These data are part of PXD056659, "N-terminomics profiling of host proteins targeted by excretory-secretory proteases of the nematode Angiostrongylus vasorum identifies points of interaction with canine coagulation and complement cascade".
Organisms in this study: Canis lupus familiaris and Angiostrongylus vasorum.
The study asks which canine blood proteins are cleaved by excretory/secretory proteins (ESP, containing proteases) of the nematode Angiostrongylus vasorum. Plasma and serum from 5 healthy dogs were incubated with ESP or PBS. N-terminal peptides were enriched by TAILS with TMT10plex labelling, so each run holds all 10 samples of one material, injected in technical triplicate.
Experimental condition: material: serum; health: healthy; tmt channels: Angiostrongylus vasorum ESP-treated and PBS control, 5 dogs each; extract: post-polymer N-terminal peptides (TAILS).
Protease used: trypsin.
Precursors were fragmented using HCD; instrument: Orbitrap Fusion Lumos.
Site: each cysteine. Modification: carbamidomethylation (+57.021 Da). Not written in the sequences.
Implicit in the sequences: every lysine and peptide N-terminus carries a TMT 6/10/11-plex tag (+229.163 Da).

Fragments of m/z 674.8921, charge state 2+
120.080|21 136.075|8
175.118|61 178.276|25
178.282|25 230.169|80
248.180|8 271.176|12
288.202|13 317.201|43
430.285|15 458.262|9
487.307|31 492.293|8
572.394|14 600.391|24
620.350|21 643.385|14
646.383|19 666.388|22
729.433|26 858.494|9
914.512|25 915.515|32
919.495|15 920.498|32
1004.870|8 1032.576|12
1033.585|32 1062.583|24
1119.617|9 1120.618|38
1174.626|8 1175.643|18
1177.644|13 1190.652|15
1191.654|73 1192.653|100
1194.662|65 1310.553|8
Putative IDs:
  SLGIEQGFLR	0.99
Chemical formula: C58[13C]4H102N15[15N]O17; Calculated mass: 1347.7713 Da; Error: -1.3 ppm; Cleavages seen: 9 of 9; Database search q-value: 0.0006; Protein match: Phosphatidylinositol-glycan-specific phospholipase D (GPLD1, A0A8P0PCS1); Protein positions: 137-146; Peptide ends: one end was not made by the enzyme; Residues the ladder does not order: none
Peak labels: 120.080 is immonium F, 175.118 is y1, 230.169 is whole tag, 271.176 is y2-NH3, 288.202 is y2, 317.201 is b1, 430.285 is b2, 487.307 is b3, 492.293 is y4, 572.394 is a4, 600.391 is b4, 620.350 is y5, 729.433 is b5, 914.512 is b7, 919.495 is y8, 1032.576 is y9